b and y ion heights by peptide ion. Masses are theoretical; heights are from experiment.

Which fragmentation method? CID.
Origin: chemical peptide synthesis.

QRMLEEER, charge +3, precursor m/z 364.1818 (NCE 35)
143.087 1 b2 2+
152.584 1 y2 2+
175.119 27 y1
208.607 18 b3 2+
217.106 6 y3 2+
265.149 19 b4 2+
281.627 7 y4 2+
285.167 6 b2
304.162 46 y2
329.671 60 b5 2+
338.169 6 y5 2+
394.192 12 b6 2+
403.689 3 y6 2+
416.207 21 b3
433.204 100 y3
458.713 4 b7 2+
481.740 11 y7 2+
529.292 18 b4
562.247 40 y4
658.334 5 b5
675.331 5 y5
787.377 1 b6
806.371 1 y6

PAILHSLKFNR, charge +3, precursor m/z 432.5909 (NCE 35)
145.085 1 y2 2+
169.097 17 b2
175.119 4 y1
266.666 6 b5 2+
282.181 9 b3
282.666 9 y4 2+
289.162 2 y2
310.182 7 b6 2+
339.208 4 y5 2+
366.724 2 b7 2+
382.724 18 y6 2+
395.265 5 b4
436.230 3 y3
451.254 15 y7 2+
504.305 4 b9 2+
507.796 21 y8 2+
532.324 5 b5
561.327 2 b10 2+
564.325 100 y4
564.338 100 y9 2+
599.856 62 y10 2+
619.356 3 b6
677.409 5 y5
732.440 3 b7
764.441 7 y6
860.535 1 b8
901.500 1 y7
1007.604 1 b9
1014.584 1 y8

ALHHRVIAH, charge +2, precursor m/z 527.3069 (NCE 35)
156.077 44 y1
185.128 2 b2
220.137 1 y4 2+
227.114 12 y2
230.127 1 b4 2+
298.187 1 y5 2+
308.177 4 b5 2+
322.187 3 b3
340.198 18 y3
366.717 1 y6 2+
414.254 9 b7 2+
435.246 6 y7 2+
439.266 28 y4
459.246 7 b4
595.367 4 y5
615.347 48 b5
714.416 4 b6
732.426 2 y6
827.500 22 b7
869.485 2 y7
898.537 100 b8
982.569 1 y8

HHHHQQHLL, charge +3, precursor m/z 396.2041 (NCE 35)
132.102 3 y1
191.626 1 y3 2+
245.186 9 y2
275.125 14 b2
339.154 9 b5 2+
382.245 4 y3
388.214 29 y6 2+
403.184 3 b6 2+
412.184 5 b3
456.744 12 y7 2+
471.713 100 b7 2+
510.303 1 y4
525.273 20 y8 2+
528.255 31 b8 2+
549.243 1 b4
638.362 3 y5
677.302 1 b5
775.421 1 y6
805.360 1 b6
912.480 1 y7

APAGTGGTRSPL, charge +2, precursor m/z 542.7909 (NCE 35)
169.097 10 b2
229.155 17 y2
240.134 10 b3
297.156 7 b4
316.187 10 y3
344.193 1 y7 2+
394.717 5 y8 2+
398.203 12 b5
423.227 2 y9 2+
428.717 7 b10 2+
455.225 11 b6
458.746 5 y10 2+
472.288 6 y4
477.244 12 b11 2+
507.272 100 y11 2+
512.246 12 b7
573.336 6 y5
613.294 1 b8
630.357 17 y6
687.378 61 y7
769.395 15 b9
788.426 17 y8
845.448 37 y9
856.427 22 b10
916.485 33 y10
953.480 1 b11
1013.537 1 y11

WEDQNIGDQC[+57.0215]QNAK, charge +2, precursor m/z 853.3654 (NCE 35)
316.129 3 b2
332.193 3 y3
431.156 3 b3
432.187 1 y7 2+
460.251 2 y4
517.240 1 y9 2+
559.215 3 b4
574.262 1 y10 2+
620.282 12 y5
638.291 5 y11 2+
673.258 6 b5
695.804 9 y12 2+
748.341 16 y6
760.326 3 y13 2+
786.342 26 b6
863.368 9 y7
920.389 100 y8
958.390 9 b8
1033.473 20 y9
1086.449 4 b9
1147.516 19 y10
1246.479 2 b10
1275.575 6 y11
1374.538 2 b11
1390.602 14 y12
1488.581 4 b12

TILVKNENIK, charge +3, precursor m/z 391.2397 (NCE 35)
147.113 1 y1
215.139 8 b2
252.145 1 y4 2+
260.197 1 y2
278.197 1 b5 2+
309.166 1 y5 2+
328.223 1 b3
335.218 1 b6 2+
373.214 2 y6 2+
374.240 1 y3
422.748 3 y7 2+
427.292 1 b4
456.761 1 b8 2+
479.290 100 y8 2+
503.282 1 y4
513.303 1 b9 2+
535.832 3 y9 2+
555.386 1 b5
617.325 1 y5
669.429 1 b6
745.420 1 y6
912.515 1 b8